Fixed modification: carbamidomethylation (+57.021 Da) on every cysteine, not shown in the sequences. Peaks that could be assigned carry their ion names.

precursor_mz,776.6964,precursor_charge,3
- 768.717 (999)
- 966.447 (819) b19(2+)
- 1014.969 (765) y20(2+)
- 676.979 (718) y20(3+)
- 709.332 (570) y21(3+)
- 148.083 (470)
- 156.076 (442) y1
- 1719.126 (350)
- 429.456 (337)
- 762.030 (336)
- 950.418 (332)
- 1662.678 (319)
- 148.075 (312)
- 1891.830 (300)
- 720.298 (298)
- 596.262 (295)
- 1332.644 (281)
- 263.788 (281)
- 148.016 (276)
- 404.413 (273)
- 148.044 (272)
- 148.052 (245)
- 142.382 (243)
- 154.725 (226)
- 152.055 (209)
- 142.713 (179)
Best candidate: TTPPPGRPPAPSSEEEDGEAVAH (confidence 60%) / another sequence or form (confidence 40%)

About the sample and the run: The sample is from Homo sapiens. Sample details: strain: HEK293T; material: cells; genotype: 3x-FLAG empty vector; treatment: anti-FLAG pull-down; extract: anti-FLAG immunoprecipitation. Digestion enzyme: trypsin. Fragmentation was carried out by HCD, with Orbitrap Fusion as the instrument.